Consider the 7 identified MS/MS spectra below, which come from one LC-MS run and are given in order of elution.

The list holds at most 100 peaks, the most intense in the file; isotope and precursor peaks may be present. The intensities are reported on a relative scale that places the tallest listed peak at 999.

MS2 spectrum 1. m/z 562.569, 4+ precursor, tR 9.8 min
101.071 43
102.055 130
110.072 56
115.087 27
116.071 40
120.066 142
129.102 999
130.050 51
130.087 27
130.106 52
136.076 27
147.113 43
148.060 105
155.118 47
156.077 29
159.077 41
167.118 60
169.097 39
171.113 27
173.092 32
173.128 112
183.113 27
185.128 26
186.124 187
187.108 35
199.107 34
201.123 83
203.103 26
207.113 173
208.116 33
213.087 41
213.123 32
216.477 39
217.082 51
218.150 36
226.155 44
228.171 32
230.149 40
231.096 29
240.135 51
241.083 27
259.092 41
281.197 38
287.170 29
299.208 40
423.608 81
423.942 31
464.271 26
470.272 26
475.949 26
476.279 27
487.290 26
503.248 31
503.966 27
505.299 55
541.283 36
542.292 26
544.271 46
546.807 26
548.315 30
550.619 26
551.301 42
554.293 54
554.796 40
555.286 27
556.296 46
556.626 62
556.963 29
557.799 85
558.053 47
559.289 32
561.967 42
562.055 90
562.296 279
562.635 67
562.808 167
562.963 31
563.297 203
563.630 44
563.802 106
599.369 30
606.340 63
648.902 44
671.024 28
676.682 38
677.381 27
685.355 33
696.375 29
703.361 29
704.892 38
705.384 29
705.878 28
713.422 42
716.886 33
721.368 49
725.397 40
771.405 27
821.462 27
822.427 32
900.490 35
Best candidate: GKLVKKEGGKATVETDTGKTVT (probable)
Modified residues: none; Cleavages seen: 11 of 21
Matched peaks: 120.066 -> y1, 505.299 -> y5, 606.340 -> y6, 721.368 -> y7, 822.427 -> y8, 548.315 -> y21^4, 186.124 -> b2, 299.208 -> b3, 599.369 -> b12^2, 648.902 -> b13^2, 713.422 -> b14^2, 475.949 -> b14^3, 821.462 -> b16^2, 900.490 -> b18^2, 102.055 -> y1-H2O, 201.123 -> y2-H2O, 487.290 -> y5-H2O, 703.361 -> y7-H2O, 169.097 -> b2-NH3, 281.197 -> b3-H2O, 287.170 -> internal-TGK, 476.279 -> b14^3 13C

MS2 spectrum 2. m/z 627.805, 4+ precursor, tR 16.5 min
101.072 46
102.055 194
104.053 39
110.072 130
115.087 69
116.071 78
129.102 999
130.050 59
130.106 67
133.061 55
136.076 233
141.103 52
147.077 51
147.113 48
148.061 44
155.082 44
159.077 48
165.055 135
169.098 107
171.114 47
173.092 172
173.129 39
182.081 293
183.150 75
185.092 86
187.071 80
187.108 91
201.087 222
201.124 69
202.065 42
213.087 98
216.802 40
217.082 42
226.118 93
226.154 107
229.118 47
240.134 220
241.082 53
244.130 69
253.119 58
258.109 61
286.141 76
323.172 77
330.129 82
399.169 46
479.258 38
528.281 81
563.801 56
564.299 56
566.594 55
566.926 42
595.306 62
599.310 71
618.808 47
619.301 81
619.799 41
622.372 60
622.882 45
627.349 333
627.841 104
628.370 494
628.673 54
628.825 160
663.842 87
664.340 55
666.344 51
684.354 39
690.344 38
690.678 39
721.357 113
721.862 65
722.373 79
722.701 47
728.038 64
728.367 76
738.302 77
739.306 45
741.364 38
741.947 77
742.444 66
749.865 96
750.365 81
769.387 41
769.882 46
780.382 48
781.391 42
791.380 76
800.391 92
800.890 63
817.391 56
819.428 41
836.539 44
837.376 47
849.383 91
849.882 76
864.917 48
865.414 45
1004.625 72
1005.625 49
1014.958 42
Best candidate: KQKQREEQAEADGTENADKVAY (secure)
Modified residues: none; Cleavages seen: 12 of 21
Matched peaks: 182.081 -> y1, 253.119 -> y2, 595.306 -> y5, 666.344 -> y6, 780.382 -> y7, 528.281 -> b8^2, 563.801 -> b9^2, 663.842 -> b11^2, 721.357 -> b12^2, 749.865 -> b13^2, 800.391 -> b14^2, 864.917 -> b15^2, 1014.958 -> b18^2, 240.134 -> b2-NH3, 741.364 -> b13-NH3^2, 791.380 -> b14-H2O^2, 101.072 -> imm(Q), 102.055 -> imm(E), 136.076 -> imm(Y), 564.299 -> b9^2 13C, 664.340 -> b11^2 13C, 721.862 -> b12^2 13C, 750.365 -> b13^2 13C, 781.391 -> y7 13C, 800.890 -> b14^2 13C, 865.414 -> b15^2 13C

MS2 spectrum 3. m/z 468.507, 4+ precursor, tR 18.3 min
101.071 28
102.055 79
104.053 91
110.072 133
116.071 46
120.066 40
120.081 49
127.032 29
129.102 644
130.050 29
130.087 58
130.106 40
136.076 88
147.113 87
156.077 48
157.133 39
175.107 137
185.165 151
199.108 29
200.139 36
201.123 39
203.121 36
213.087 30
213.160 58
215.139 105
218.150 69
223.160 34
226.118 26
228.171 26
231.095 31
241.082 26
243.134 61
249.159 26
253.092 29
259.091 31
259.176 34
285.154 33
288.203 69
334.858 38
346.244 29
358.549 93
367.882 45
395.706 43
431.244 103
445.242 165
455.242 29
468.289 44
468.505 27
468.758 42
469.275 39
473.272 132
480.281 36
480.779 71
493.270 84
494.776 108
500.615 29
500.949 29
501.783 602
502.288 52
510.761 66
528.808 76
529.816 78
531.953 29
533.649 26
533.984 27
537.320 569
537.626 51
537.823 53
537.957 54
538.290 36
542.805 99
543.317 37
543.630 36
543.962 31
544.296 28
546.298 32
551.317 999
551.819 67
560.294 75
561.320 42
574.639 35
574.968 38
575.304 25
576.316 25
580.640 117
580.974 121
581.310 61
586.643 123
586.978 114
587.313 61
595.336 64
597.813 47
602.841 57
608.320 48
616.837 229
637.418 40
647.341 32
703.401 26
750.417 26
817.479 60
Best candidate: IEEFKRHVEEEVKAK (probable)
Modified residues: none; Cleavages seen: 9 of 14
Matched peaks: 147.113 -> y1, 218.150 -> y2, 346.244 -> y3, 223.160 -> y4^2, 703.401 -> y6, 750.417 -> y12^2, 500.615 -> y12^3, 543.630 -> y13^3, 586.643 -> y14^3, 243.134 -> b2, 647.341 -> b5, 129.102 -> y1-H2O, 130.087 -> y1-NH3, 200.139 -> y2-H2O, 201.123 -> y2-NH3, 215.139 -> a2, 468.505 -> precursor^4, 102.055 -> imm(E), 110.072 -> imm(H), 120.081 -> imm(F), 130.106 -> y1-H2O 13C, 468.758 -> precursor^4 13C, 500.949 -> y12^3 13C, 543.962 -> y13^3 13C, 544.296 -> y13^3 13C2, 586.978 -> y14^3 13C, 587.313 -> y14^3 13C2

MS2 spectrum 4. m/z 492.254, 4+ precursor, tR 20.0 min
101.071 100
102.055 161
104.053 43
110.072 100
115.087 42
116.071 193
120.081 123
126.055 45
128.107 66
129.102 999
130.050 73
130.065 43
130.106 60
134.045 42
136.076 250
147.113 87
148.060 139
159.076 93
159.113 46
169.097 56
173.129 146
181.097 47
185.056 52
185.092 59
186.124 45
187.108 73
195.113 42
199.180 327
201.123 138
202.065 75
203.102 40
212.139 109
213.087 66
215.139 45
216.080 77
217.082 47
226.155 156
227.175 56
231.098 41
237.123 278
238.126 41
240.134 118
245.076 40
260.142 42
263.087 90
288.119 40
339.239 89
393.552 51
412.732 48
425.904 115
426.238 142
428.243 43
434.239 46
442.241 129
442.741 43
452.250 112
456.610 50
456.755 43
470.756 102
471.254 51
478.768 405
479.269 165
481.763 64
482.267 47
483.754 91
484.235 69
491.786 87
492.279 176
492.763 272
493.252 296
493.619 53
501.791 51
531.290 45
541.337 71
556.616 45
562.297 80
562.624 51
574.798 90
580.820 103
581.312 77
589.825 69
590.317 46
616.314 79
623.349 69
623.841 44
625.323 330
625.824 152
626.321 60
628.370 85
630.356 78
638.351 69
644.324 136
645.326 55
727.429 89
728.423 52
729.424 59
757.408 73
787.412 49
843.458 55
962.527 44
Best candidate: TYQTEEDKKNVVRLQD (probable)
Modified residues: none; Cleavages seen: 6 of 15
Matched peaks: 134.045 -> y1, 531.290 -> y4, 630.356 -> y5, 729.424 -> y6, 843.458 -> y7, 787.412 -> y13^2, 245.076 -> y2-NH3, 237.123 -> a2, 101.071 -> imm(Q), 102.055 -> imm(E), 136.076 -> imm(Y), 238.126 -> a2 13C

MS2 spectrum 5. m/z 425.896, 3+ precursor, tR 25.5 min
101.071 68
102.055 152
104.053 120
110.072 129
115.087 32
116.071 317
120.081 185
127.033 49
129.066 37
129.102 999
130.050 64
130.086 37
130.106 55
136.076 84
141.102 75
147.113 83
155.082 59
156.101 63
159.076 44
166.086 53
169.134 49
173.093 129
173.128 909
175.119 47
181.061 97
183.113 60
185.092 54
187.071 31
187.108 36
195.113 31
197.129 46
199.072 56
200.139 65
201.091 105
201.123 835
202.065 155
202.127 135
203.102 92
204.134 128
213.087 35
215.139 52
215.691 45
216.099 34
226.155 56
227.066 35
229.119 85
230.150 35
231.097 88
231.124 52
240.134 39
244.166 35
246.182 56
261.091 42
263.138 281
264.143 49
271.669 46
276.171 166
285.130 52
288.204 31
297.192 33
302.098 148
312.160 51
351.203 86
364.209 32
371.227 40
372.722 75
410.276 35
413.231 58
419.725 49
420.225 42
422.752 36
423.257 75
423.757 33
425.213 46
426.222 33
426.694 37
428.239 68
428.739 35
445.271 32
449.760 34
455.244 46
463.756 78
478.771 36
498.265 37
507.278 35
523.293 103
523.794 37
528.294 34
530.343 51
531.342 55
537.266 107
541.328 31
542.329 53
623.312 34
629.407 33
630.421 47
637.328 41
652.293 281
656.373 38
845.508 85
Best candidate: KERIEAQASPF (probable)
Modified residues: none; Cleavages seen: 6 of 10
Matched peaks: 166.086 -> y1, 263.138 -> y2, 656.373 -> b5, 364.209 -> b6^2, 428.239 -> b7^2, 463.756 -> b8^2, 507.278 -> b9^2, 240.134 -> b2-H2O, 419.725 -> b7-NH3^2, 455.244 -> b8-NH3^2, 498.265 -> b9-H2O^2, 230.150 -> a2, 101.071 -> imm(Q), 102.055 -> imm(E), 120.081 -> imm(F), 264.143 -> y2 13C, 420.225 -> b7-NH3^2 13C, 428.739 -> b7^2 13C

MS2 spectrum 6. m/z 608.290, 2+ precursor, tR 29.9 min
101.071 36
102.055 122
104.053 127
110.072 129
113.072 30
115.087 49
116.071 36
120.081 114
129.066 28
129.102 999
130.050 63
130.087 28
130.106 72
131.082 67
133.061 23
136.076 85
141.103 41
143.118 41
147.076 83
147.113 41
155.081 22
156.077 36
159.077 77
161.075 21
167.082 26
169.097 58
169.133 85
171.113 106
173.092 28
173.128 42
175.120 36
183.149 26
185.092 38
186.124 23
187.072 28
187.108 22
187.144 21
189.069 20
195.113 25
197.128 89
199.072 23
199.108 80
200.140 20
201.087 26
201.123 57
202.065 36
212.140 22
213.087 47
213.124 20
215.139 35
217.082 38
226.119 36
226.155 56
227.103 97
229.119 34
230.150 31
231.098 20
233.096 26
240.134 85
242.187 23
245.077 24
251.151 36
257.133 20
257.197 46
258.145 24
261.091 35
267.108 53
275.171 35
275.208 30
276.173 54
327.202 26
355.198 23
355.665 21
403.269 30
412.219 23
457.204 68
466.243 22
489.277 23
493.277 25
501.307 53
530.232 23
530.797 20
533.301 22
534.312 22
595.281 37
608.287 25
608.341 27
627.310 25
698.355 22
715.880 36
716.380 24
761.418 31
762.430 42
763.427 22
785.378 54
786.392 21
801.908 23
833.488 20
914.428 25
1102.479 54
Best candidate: IGMESAGIHETA (probable)
Modified residues: none; Cleavages seen: 7 of 11; From protein: Skeletal muscle alpha-actin (Q6TKP3); Location: 269-280
Matched peaks: 457.204 -> y4, 627.310 -> y6, 698.355 -> y7, 785.378 -> y8, 914.428 -> y9, 1102.479 -> y11, 171.113 -> b2, 173.092 -> y2-H2O, 143.118 -> a2, 608.287 -> precursor^2, 102.055 -> imm(E), 104.053 -> imm(M), 110.072 -> imm(H)

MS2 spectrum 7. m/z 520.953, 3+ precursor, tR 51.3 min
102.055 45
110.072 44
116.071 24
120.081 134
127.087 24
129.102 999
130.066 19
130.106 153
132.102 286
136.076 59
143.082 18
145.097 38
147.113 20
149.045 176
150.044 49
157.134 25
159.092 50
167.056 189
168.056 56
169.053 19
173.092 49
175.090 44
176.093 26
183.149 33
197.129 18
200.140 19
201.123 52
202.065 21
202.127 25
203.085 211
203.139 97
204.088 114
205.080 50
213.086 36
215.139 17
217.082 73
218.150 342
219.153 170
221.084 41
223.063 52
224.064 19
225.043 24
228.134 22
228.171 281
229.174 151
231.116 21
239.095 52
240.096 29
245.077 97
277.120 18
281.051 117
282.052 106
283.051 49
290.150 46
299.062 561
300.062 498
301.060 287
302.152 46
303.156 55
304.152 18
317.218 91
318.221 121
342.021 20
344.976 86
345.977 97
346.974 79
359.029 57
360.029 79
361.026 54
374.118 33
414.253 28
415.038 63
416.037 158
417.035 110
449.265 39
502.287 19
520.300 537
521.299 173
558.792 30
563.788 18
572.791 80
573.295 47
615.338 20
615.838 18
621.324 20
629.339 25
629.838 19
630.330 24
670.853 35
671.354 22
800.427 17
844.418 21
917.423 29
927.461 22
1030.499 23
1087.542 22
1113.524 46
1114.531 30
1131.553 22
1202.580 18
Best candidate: VKWTDAERSAITAL (probable)
Modified residues: none; Cleavages seen: 7 of 13; From protein: Hemoglobin beta-A chain (Q2KKV2); Location: 2-15
Matched peaks: 132.102 -> y1, 203.139 -> y2, 228.171 -> b2, 414.253 -> b3, 630.330 -> b5, 572.791 -> b10^2, 629.339 -> b11^2, 563.788 -> b10-H2O^2, 670.853 -> b12-H2O^2, 102.055 -> imm(E), 159.092 -> imm(W), 573.295 -> b10^2 13C, 629.838 -> b11^2 13C, 671.354 -> b12-H2O^2 13C

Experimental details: Sample: Siniperca chuatsi. Fish homogenised in 0.01 M HCl, ethanol precipitation of protein, desalting, lyophilisation, Oasis HLB and MCX cleanup; Easy-nLC 1200 C18 90 min gradient, Q Exactive HF-X positive mode, m/z 350-1500, data-dependent top-20 MS/MS. The sample: material: fermented fish (Chouguiyu); treatment: spontaneous fermentation; time: 8 days fermentation; extract: peptide extract (0.01 M HCl, ethanol deproteinised). Was there a digestion step? No, the peptides were measured without protease treatment. Precursor fragmentation: HCD.